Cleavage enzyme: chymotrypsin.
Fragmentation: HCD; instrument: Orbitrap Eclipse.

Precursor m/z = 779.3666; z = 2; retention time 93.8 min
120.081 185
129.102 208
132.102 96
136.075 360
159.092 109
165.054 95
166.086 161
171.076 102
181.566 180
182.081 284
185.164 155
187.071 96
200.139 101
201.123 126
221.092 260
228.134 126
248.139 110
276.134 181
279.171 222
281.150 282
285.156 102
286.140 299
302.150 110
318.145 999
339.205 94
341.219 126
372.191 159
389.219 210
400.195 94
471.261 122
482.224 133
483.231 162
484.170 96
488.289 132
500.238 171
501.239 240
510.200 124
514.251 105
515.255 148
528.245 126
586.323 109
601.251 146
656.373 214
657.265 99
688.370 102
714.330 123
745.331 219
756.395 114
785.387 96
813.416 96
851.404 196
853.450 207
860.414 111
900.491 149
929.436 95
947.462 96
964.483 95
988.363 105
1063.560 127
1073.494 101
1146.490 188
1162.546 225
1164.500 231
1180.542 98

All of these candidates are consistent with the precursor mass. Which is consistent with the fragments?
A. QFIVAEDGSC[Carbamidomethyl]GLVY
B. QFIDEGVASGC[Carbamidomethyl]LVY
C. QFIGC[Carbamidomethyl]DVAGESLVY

Option A: QFIVAEDGSC[Carbamidomethyl]GLVY.

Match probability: 99%
Explained peaks: imm(F) 120.081, imm(Y) 136.075, y1 182.081, a2 248.139, b2 276.134, y2 281.150, b3-NH3 372.191, b3 389.219, b4-NH3 471.261, b4 488.289, b6 688.370, b7-H2O 785.387, b8 860.414, b9-H2O 929.436, b9 947.462, b11-H2O 1146.490, b11 1164.500